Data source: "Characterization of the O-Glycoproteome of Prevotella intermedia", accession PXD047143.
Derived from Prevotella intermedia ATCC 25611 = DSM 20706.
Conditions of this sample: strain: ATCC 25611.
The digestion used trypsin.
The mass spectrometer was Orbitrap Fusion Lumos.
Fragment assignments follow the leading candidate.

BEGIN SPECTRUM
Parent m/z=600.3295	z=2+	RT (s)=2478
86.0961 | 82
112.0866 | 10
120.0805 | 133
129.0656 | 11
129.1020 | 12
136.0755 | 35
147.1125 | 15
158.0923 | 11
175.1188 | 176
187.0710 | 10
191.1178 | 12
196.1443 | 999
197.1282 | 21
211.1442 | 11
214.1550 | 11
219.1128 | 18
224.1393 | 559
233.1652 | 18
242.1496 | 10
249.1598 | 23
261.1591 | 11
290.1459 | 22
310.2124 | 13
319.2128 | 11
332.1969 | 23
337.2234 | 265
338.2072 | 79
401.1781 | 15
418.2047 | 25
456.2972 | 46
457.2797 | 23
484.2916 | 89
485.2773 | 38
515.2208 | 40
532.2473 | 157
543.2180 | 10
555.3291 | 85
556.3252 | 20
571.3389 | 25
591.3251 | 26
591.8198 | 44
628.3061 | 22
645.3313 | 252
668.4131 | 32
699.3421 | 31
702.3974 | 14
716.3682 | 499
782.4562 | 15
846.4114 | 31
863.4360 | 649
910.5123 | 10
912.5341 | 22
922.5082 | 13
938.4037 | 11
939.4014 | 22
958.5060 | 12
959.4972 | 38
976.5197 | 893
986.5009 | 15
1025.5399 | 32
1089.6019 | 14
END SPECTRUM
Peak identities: 175.1188 is y1 +R, 716.3682 is y5, 958.5060 is y7 +KN, 242.1496 is b3 +IAG, 484.2916 is b5 +KN, 1025.5399 is b9, 158.0923 is y1-NH3, 699.3421 is y5-NH3, 224.1393 is b3-H2O, 214.1550 is a3, 591.3251 is precursor-H2O^2, 591.8198 is precursor-NH3^2, 86.0961 is Imm-L/I, 112.0866 is Imm-R-NH3, 136.0755 is Imm-Y
Peptide: IAGKNYYSKR 80% / other 20%